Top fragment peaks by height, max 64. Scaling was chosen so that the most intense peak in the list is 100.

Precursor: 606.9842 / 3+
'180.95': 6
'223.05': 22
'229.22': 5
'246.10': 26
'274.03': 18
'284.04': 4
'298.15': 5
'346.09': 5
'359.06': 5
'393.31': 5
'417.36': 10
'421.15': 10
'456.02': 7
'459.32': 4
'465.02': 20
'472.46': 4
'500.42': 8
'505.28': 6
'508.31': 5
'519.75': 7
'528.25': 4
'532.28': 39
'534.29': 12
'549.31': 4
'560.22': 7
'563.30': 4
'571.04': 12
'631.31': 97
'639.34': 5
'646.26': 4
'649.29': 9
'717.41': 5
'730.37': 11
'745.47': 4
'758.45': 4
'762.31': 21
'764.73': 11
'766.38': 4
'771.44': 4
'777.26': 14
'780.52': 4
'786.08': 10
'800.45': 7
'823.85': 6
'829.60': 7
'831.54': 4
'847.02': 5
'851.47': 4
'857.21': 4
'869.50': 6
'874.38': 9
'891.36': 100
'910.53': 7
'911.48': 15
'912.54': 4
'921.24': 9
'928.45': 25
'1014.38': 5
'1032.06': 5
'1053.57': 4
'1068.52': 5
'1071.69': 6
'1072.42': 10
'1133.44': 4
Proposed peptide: C[Carbamidomethyl]IFLDLEPTVVDE[Methyl]VR (prob. 75%) or another sequence or form (prob. 25%)
Peak annotations:
246.10 a2
274.03 b2 or y2
417.36 y3
421.15 b3
465.02 y8(2+)
532.28 y4
534.29 b4
631.31 y5
649.29 b5
730.37 y6
762.31 b6
831.54 y7
891.36 b7
911.48 y8-NH3
912.54 y8-NH3+i
928.45 y8

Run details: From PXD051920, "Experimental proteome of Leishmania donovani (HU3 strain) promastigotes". Species: Leishmania donovani. Conditions of this sample: strain: HU3; material: promastigote cells; time: mid-logarithmic growth phase; medium: RPMI with 10% fetal bovine serum and hemin. Peptides were generated by digestion with trypsin. MS/MS acquired on LTQ Orbitrap Velos. MS2 resolution: low (0.5 m/z tolerance).